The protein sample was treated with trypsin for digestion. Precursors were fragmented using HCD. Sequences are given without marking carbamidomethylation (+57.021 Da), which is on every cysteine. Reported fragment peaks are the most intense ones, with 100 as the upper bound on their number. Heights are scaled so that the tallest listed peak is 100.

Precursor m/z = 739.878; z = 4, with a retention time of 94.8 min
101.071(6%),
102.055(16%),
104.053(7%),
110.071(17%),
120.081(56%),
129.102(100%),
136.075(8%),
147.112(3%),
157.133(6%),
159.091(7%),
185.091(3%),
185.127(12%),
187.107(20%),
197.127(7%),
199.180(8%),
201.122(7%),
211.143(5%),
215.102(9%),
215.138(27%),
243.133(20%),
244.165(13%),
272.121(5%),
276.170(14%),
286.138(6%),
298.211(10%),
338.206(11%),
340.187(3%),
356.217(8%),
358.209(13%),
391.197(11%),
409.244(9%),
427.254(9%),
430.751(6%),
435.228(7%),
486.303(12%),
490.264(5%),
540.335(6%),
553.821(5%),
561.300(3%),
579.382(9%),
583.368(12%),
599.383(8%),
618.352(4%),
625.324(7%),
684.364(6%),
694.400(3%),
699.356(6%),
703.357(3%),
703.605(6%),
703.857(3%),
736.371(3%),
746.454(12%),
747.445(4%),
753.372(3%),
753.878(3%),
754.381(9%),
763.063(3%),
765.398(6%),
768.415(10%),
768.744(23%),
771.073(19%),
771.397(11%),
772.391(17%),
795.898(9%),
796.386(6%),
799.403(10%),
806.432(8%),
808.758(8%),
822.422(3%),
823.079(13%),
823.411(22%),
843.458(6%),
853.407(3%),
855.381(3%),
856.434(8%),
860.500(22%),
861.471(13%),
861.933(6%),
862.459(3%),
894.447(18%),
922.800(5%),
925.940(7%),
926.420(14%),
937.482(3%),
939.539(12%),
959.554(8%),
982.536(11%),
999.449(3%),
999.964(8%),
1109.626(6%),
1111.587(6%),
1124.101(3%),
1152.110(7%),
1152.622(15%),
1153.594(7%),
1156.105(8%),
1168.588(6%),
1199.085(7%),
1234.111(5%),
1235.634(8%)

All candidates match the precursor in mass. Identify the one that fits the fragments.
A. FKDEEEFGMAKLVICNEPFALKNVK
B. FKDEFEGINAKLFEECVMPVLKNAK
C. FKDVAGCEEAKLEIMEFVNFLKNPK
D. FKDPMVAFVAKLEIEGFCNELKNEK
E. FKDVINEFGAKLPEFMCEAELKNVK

Selected: C, FKDVAGCEEAKLEIMEFVNFLKNPK.

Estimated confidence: high
Interpreted peaks: {"147.112": "y1", "244.165": "y2", "358.209": "y3", "486.303": "y4", "599.383": "y5", "746.454": "y6", "860.500": "y7", "430.751": "y7++", "959.554": "y8", "553.821": "y9++", "618.352": "y10++", "861.471": "y14++", "799.403": "y20+++", "1234.111": "y21++", "823.079": "y21+++", "894.447": "y23+++", "276.170": "b2", "391.197": "b3", "490.264": "b4", "561.300": "b5", "795.898": "b14++", "925.940": "b16++", "937.482": "b24+++", "129.102": "y1-H2O", "843.458": "y7-NH3", "286.138": "internal-DVA", "338.206": "internal-LEI-H2O", "356.217": "internal-LEI", "102.055": "imm E", "104.053": "imm M", "120.081": "imm F", "823.411": "y21+++ isotope"}